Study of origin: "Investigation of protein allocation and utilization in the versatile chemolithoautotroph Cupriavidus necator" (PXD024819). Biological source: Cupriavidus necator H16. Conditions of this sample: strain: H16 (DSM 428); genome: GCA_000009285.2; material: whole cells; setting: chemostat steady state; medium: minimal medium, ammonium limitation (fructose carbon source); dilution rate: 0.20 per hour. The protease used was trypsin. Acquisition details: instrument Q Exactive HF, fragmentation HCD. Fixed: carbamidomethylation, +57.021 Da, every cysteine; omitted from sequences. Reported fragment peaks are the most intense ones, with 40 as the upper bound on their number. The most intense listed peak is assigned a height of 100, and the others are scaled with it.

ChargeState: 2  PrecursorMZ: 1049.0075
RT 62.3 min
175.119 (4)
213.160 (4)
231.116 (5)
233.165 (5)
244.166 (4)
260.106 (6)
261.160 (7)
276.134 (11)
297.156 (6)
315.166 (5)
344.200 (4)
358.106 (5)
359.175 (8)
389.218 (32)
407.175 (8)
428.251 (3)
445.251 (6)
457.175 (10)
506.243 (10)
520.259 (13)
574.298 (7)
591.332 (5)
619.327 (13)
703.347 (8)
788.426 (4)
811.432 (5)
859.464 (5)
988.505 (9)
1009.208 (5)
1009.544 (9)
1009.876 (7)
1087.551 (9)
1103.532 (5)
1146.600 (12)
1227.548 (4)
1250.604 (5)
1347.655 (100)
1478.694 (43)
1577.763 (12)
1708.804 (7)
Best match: IFQMVMPFDEATLEAAQR
Reliability: secure, 99%
Modifications: none; Molecular formula: C93H145N23O28S2; Calculated monoisotopic mass: 2096.0071 Da; Explained intensity: 76%; Backbone bonds with an ion: 13 of 17; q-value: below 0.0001; From protein: Branched-chain-amino-acid aminotransferase (ilvE, Q0KE61); Protein positions: 68-85; Species: Cupriavidus necator; Observed mass: 2096.000 Da; Residues the ladder does not order: I1-F2, T12-L13, A15-Q17
What each peak is: y1 (175.12) | internal-MV (231.12) | a2 (233.17) | internal-QM (260.11) | b2 (261.16) | internal-FQ (276.13) | internal-QMV (359.18) | b3 (389.22) | internal-FQM (407.18) | y4 (445.25) | internal-FQMV (506.24) | b4 (520.26) | y5 (574.30) | a5 (591.33) | b5 (619.33) | y7 (788.43) | y8 (859.46) | y9 (988.51) | y10 (1103.53) | y11 (1250.60) | y12 (1347.66) | y13 (1478.69) | y14 (1577.76) | y15 (1708.80)